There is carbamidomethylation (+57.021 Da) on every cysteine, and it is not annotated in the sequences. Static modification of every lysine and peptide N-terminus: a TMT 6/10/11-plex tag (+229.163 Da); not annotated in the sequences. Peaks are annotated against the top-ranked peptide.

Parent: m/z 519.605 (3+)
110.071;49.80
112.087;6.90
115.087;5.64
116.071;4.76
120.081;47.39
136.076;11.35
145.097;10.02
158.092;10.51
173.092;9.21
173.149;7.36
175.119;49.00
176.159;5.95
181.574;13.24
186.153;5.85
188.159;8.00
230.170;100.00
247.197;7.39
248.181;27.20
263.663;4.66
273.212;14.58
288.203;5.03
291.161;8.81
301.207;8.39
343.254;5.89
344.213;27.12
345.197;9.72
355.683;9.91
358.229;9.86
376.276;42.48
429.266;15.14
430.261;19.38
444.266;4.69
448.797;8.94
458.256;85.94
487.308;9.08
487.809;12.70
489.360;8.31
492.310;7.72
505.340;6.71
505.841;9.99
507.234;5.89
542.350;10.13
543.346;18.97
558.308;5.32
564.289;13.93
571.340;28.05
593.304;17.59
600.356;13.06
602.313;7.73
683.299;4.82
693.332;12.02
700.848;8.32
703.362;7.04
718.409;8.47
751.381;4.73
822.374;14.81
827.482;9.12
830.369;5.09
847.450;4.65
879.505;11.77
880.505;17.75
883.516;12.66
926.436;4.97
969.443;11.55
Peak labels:
| m/z | ion |
|---|---|
| 175.119 | y1+ +R |
| 291.161 | y4++ +SYR |
| 355.683 | y5++ +E |
| 344.213 | b1+ +N |
| 458.256 | b2+ +N |
| 571.340 | b3+ +I |
| 718.409 | b4+ +F |
| 847.450 | b5+ +E |
| 158.092 | y1-NH3+ |
| 564.289 | y4-NH3+ |
| 693.332 | y5-NH3+ |
| 822.374 | y6-NH3+ |
| 969.443 | y7-NH3+ |
| 430.261 | a2+ |
| 543.346 | a3+ |
| 112.087 | R-NH3 immonium |
| 120.081 | F immonium |
| 136.076 | Y immonium |
| 230.170 | whole tag |
Possible identities:
1. NNIFEESYRR [confident]
Formula: C65[13C]4H106N19[15N]O21
Calculated mass: 1555.7946 Da
Intensity explained: 50%
From protein: E3 ubiquitin-protein ligase NEDD4-like (Nedd4l, Q8CFI0)
Residues: 654-663
Neutral mass: 1555.793 Da
Order not shown by the fragments: S7-R9

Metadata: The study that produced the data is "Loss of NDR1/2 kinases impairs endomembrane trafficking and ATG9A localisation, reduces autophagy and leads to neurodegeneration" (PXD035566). Sample origin: Mus musculus. The sample: strain: C57BL/6J background; material: hippocampus; time: postnatal day 20; extract: total proteome (phospho-enrichment flow-through), high-pH reversed-phase fraction; tmt mix: 5 control and 5 Ndr1/2 double knockout hippocampi; fraction: high-pH fraction 4. Protease: trypsin. Fragment spectra were generated by HCD and measured on Orbitrap Eclipse.